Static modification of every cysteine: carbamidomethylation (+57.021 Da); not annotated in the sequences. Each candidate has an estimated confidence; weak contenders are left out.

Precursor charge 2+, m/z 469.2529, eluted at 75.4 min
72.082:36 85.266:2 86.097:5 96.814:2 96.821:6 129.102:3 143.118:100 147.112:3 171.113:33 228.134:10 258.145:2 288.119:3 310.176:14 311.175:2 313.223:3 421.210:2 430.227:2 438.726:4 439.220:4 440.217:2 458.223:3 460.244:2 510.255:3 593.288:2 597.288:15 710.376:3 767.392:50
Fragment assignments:
- y1 +K, 147.11
- y2 +Y, 310.18
- y3 +E, 439.22
- y4 +A, 510.26
- y5 +S, 597.29
- y6 +L, 710.38
- y7 +G, 767.39
- b2 +AV, 171.11
- b3 +G, 228.13
- y1-H2O, 129.10
- y3-H2O, 421.21
- a2, 143.12
- prec-H2O++, 460.24
- internal GLS, 258.15
- internal SAE, 288.12
- imm V, 72.08
- imm L/I, 86.10
Leading candidate: AVGLSAEYK
Probability: 99%
Not ruled out: none
Mods: none; Calculated mass: 936.4916 Da; Share of listed intensity explained: 91%; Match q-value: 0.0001; Observed mass: 936.491 Da; Residues whose order the peaks leave open: A1-V2

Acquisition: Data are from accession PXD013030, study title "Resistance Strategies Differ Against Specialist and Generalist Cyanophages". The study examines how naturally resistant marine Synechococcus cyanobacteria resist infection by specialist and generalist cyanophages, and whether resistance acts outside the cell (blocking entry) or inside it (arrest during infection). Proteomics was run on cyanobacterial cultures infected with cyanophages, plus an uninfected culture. Conditions of this sample: organism: Synechococcus; treatment: uninfected. Digested with trypsin. Spectra from Q Exactive, fragmentation method HCD.